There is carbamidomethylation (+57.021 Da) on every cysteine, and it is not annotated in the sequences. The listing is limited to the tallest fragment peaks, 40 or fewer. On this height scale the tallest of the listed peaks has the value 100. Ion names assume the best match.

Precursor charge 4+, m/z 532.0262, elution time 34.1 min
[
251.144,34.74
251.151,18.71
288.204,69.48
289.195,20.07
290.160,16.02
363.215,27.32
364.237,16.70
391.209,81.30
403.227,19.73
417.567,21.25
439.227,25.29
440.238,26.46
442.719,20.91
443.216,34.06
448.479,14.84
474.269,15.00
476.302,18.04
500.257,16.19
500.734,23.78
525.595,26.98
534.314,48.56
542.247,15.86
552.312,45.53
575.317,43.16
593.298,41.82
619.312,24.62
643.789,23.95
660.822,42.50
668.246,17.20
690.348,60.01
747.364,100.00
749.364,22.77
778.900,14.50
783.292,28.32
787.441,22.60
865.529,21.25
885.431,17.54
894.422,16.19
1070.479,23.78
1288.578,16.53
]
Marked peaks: y2+ +IR = 288.20, y3+ +D = 403.23, y4+ +A = 474.27, y5+ +T = 575.32, y6+ +D = 690.35, y7+ +G = 747.36, y8++ +H = 442.72, y10+ +DA = 1070.48, y12++ +HI = 660.82, b4+ = 439.23, b5+ +L = 552.31, b8-H2O+ = 787.44, internal IH = 251.15, internal IHL = 364.24, internal PGVH = 391.21
Peptide: TSIHLPGVHIDAHGDTADIR
Certainty: 99%
PTMs: none
Monoisotopic mass: 2124.0712 Da
Mass error: +2.1 ppm
Explained intensity: 51%
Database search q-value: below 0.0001
Residues the ladder does not order: T1-H4, P6-V8, H9-I10, D11-A12, I19-R20

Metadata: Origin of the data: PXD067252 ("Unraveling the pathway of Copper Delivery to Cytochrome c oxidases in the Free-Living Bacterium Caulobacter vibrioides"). Sample source (organism): Caulobacter vibrioides NA1000. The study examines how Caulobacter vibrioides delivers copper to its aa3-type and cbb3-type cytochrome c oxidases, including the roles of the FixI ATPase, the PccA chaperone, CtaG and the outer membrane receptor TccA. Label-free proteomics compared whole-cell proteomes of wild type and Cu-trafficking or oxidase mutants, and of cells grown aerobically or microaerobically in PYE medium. The sample: strain: NA1000; material: whole cells. The digest was prepared with trypsin. Instrument = timsTOF Pro.